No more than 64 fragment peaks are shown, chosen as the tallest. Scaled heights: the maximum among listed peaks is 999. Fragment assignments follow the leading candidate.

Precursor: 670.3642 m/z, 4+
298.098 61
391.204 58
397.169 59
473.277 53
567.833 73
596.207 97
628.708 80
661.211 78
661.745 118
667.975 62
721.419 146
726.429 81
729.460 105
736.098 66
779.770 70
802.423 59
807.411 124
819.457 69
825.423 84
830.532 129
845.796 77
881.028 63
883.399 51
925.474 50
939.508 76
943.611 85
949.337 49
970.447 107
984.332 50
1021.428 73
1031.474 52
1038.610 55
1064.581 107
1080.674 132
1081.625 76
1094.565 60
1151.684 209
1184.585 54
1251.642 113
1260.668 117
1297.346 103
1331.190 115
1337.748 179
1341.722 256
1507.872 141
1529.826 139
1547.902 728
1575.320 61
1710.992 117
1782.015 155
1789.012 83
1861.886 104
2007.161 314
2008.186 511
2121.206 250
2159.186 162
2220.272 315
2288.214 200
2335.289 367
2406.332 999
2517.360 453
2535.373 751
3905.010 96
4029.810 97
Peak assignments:
- y7, 830.532
- y8 +L, 943.611
- y9 +H, 1080.674
- y14, 1547.902
- y15 +Y, 1710.992
- y16 +A, 1782.015
- y18 +PK, 2007.161
- y19 +N, 2121.206
- y20 +V, 2220.272
- y21 +D, 2335.289
- y22 +A, 2406.332
- y23 +E, 2535.373
- y23³⁺, 845.796
- y23-H2O, 2517.360
- b20-H2O²⁺, 1094.565
- y18 iso1, 2008.186
Best hit: (+42.01)-TEADVNPKAYPLADAHLTKKLLDL
Estimated probability: 0.98
Elemental formula: C121H196N30O38
Calculated monoisotopic mass: 2677.4327 Da
Matched intensity: 54%
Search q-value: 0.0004
Organism: Homo sapiens
Neutral mass: 2677.428 Da
Order not shown by the fragments: P7-K8, P11-A15, T18-L24

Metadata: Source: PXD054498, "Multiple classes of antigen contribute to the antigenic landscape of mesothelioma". The analysed material came from Homo sapiens. Conditions of this sample: material: pleural effusion cells; clinical group: epithelioid malignant pleural mesothelioma; extract: HLA class I peptides (W6/32 immunoprecipitation). Enzyme field: none; sample not digested. Source instrument: Bruker Daltonics timsTOF series.